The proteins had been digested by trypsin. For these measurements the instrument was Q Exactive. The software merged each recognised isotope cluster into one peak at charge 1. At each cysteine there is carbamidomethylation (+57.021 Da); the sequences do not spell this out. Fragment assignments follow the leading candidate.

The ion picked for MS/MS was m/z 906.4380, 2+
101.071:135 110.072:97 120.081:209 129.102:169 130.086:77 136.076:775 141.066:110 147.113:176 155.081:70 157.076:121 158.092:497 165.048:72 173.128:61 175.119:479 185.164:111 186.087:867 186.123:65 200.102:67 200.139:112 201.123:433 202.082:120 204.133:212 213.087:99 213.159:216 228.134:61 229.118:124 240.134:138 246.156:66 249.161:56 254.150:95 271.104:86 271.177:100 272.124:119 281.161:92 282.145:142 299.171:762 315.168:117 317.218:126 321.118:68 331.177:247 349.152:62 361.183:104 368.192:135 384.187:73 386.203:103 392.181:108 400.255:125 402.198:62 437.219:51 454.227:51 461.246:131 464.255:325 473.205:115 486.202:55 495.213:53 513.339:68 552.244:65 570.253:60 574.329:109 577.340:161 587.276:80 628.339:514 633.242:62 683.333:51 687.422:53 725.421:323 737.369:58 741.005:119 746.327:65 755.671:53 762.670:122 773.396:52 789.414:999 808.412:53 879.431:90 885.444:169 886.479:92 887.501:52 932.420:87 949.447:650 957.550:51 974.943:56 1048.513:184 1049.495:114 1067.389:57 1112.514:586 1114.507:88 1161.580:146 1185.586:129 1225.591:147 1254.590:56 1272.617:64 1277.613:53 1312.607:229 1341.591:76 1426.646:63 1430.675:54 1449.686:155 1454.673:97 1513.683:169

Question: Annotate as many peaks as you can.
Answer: 147.113: y1 +K, 204.133: y2 +G, 317.218: y3 +L, 464.255: y4 +M(+15.99), 577.340: y5 +I, 789.414: y7 +PD, 949.447: y8 +C, 1112.514: y9 +Y, 1225.591: y10 +L, 1312.607: y11 +S, 1426.646: y12 +N, 1513.683: y13 +S, 186.087: b2 +NA, 299.171: b3 +L, 386.203: b4 +S, 587.276: b6 +NS, 129.102: y1-H2O, 130.086: y1-NH3, 186.123: y2-H2O, 400.255: y4-CH4SO, 513.339: y5-CH4SO, 725.421: y7-CH4SO, 885.444: y8-CH4SO, 932.420: y8-NH3, 1048.513: y9-CH4SO, 281.161: b3-H2O, 282.145: b3-NH3, 368.192: b4-H2O, 570.253: b6-NH3, 683.333: b7-NH3, 158.092: a2, 271.177: a3, 173.128: internal LS-CO, 201.123: internal LS, 202.082: internal SN, 213.087: internal PD, 229.118: internal DI, 315.168: internal LSN, 402.198: internal LSNS, 473.205: internal PDIM(+15.99), 486.202: internal CPDI, 136.076: Imm-Y

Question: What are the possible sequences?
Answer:
- NALSNSLYCPDIM(+15.99)LGK [99%]

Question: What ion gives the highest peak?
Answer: The signal at m/z 789.414 corresponds to y7, namely the last 7 residues (PDIMLGK), charge 1+.

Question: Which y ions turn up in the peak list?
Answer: y1, y2, y3, y4, y5, y7, y8, y9, y10, y11, y12 and y13.

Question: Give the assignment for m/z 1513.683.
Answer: The ion y13 accounts for m/z 1513.683: the last 13 residues (SNSLYCPDIMLGK), charge 1+.